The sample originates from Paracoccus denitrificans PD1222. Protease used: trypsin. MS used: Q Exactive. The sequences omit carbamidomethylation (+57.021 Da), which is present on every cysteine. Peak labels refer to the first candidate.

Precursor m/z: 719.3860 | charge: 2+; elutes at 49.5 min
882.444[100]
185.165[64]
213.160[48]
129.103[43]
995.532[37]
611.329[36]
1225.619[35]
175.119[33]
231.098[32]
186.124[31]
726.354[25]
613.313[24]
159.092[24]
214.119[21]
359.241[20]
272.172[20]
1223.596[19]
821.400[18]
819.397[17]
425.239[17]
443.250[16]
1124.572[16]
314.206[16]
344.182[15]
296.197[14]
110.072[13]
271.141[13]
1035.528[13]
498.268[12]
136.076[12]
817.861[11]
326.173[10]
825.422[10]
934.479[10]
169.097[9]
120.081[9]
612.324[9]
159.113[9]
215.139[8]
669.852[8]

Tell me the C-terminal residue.
That is arginine (R).

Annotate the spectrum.
882.444 (y8), 185.165 (a2), 213.160 (b2), 995.532 (y9), 611.329 (y5), 1225.619 (y11), 175.119 (y1), 231.098 (int(TE)), 726.354 (y6), 613.313 (y11 2+), 359.241 (y3), 425.239 (b4-H2O), 443.250 (b4), 1124.572 (y10), 314.206 (b3), 344.182 (int(LTE)), 296.197 (b3-H2O), 110.072 (imm H), 498.268 (y9 2+), 326.173 (int(LTE-H2O)), 825.422 (y7), 215.139 (int(LT)), 669.852 (y12 2+)

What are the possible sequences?
VLTEIGVDHDALR (confident, 99%)

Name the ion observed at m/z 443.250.
The signal at m/z 443.250 is annotated b4: the first 4 residues (VLTE), charge 1+.

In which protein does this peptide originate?
Uncharacterized protein (Pden_1366, A1B1S3), residues 101 to 113.

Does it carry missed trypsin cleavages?
Zero missed sites.